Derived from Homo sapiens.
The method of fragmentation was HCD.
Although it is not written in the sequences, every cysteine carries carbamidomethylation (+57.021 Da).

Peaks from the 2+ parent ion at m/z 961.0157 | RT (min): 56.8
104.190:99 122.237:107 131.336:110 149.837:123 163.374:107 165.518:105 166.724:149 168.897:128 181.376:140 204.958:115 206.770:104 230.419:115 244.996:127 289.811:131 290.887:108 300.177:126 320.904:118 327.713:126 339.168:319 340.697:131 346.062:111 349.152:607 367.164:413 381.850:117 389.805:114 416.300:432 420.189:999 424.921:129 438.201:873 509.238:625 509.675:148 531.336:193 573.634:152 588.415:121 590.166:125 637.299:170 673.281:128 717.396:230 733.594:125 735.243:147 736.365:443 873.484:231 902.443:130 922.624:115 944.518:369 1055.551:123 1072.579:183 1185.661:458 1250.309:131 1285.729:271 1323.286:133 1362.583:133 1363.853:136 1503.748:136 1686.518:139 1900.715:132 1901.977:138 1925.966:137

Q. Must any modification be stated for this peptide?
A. Affirmative: cyclisation to pyroglutamate on the N-terminus.

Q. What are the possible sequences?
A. [Gln->pyro-Glu]-QGPTAAQVLQAGVADDLRK
Probability correct: 99%

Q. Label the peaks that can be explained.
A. 339.168 -> a4 | 349.152 -> b4-18 | 367.164 -> b4 | 416.300 -> y3 | 420.189 -> b5-18 | 438.201 -> b5 | 509.238 -> b6 | 637.299 -> b7 | 717.396 -> y6 | 736.365 -> b8 | 873.484 -> y8 | 944.518 -> y9 | 1055.551 -> y10-17 | 1072.579 -> y10 | 1185.661 -> y11